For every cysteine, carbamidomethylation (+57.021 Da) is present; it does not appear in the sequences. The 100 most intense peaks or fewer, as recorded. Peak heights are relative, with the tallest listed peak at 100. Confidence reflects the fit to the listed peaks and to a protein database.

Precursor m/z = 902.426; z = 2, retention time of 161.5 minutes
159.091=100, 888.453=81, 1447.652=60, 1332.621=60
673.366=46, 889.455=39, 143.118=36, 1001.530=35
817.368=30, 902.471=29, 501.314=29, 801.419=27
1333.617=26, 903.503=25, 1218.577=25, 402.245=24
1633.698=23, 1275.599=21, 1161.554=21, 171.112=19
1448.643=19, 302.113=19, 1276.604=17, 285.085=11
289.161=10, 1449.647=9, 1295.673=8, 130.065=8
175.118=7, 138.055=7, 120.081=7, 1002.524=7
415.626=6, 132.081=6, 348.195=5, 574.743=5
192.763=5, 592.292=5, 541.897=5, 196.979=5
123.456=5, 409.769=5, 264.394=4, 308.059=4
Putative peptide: AVWDGGGCISQGDVLNR, 0.99
Calculated mass: 1802.8370 Da
From protein: Mucin-17 (MUC17, Q685J3)
Species: Homo sapiens
Observed mass: 1802.837 Da
Order taken from the database: A1-V2, G12-D13
Assigned peaks:
m/z 175.118: y1
m/z 289.161: y2
m/z 402.245: y3
m/z 501.314: y4
m/z 673.366: y6
m/z 801.419: y7
m/z 888.453: y8
m/z 1001.530: y9
m/z 1161.554: y10
m/z 1218.577: y11
m/z 1275.599: y12
m/z 1332.621: y13
m/z 1447.652: y14
m/z 817.368: y15^2
m/z 171.112: b2
m/z 143.118: a2
m/z 302.113: internal-WD
m/z 159.091: immonium W
m/z 889.455: y8 iso1
m/z 1276.604: y12 iso1
m/z 1333.617: y13 iso1
m/z 1448.643: y14 iso1
m/z 1449.647: y14 iso2

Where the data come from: In terms of species, the sample is from Homo sapiens. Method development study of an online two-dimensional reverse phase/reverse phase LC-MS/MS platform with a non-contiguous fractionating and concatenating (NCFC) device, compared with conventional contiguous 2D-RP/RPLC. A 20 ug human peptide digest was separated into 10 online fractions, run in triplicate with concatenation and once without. Recorded for this sample: fraction: 05. Peptides were produced with trypsin as the protease. Fragmentation was done with HCD.